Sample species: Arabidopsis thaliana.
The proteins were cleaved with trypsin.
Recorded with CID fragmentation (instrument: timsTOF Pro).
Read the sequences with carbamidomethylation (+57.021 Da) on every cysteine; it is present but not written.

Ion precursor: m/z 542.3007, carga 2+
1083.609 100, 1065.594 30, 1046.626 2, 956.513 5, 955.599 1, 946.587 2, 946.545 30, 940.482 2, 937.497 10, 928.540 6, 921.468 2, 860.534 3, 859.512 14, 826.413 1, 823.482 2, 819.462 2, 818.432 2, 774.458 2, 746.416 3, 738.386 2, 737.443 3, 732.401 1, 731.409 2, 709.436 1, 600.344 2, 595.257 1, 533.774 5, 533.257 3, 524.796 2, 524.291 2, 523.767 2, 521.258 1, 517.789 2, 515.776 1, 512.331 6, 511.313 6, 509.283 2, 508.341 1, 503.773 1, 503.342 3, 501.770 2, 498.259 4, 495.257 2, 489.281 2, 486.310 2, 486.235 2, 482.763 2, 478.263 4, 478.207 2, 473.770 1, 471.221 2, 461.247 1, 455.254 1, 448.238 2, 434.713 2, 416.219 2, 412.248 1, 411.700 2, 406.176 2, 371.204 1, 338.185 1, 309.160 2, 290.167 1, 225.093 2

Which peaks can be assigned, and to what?
precursor (1083.61); y8 (946.55); y7 (859.51); b8 (937.50); y8-H2O (928.54); y4 (503.34); y6 (746.42); y4-NH3 (486.31); b4-H2O (448.24); y5-H2O (600.34); y8++ (473.77); b3 (338.19)

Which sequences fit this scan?
HSLQDRLSK, 95%

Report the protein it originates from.
Dynamin-2A (DRP2A, Q9SE83), residues 109 to 117 (not unique: other genes encoding it, 7).

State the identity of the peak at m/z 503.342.
The ion at m/z 503.342 is y4, corresponding to the last 4 residues (RLSK), charge 1+.

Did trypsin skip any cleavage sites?
1 skipped, after R6.